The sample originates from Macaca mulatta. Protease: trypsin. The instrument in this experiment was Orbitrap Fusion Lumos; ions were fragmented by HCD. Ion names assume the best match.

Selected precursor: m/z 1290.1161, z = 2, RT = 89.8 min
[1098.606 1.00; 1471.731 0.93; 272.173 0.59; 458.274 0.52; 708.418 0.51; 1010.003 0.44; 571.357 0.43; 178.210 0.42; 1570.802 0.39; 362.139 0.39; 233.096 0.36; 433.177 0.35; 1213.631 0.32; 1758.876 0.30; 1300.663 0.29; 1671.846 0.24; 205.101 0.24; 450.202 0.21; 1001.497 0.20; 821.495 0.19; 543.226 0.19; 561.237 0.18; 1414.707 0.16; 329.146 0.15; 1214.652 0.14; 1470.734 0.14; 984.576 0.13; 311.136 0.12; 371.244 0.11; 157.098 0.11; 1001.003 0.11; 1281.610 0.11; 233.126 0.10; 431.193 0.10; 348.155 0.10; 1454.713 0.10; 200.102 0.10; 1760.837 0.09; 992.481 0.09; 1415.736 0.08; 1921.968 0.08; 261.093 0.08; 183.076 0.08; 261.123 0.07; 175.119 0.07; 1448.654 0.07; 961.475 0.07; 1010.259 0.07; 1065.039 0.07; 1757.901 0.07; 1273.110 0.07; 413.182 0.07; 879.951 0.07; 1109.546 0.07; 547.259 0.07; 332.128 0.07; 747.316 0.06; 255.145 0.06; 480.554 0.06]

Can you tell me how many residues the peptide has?
Residues: 23.

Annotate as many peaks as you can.
1098.61 = y(9); 1471.73 = y(13); 272.17 = y(2); 458.27 = y(4); 708.42 = y(6); 1010.00 = y(18)^2+; 571.36 = y(5); 1570.80 = y(14); 362.14 = b(3); 233.10 = b(2); 433.18 = b(4); 1213.63 = y(10); 1758.88 = y(16); 1300.66 = y(11); 1671.85 = y(15); 205.10 = a(2); 1001.50 = y(18)-17^2+; 821.50 = y(7); 543.23 = b(5)-18; 561.24 = b(5); 1414.71 = y(12); 329.15 = internal-EAQ; 984.58 = y(8); 311.14 = internal-EAQ-18; 371.24 = y(3); 157.10 = internal-VG; 1001.00 = y(18)-18^2+; 1281.61 = precursor-17^2+; 348.16 = internal-PYS; 1454.71 = y(13)-17; 200.10 = internal-AQ; 1921.97 = y(17); 261.09 = internal-ME; 261.12 = internal-PY; 175.12 = y(1); 961.48 = y(17)^2+; 1065.04 = y(19)-18^2+; 879.95 = y(16)^2+; 1109.55 = y(20)^2+; 332.13 = internal-MEA; 255.15 = y(2)-17

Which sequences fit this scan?
TMEAQPYSTVGNSN[Deamidated]NYLHLSVPR
Assignment confidence: 98%
Also possible: nothing close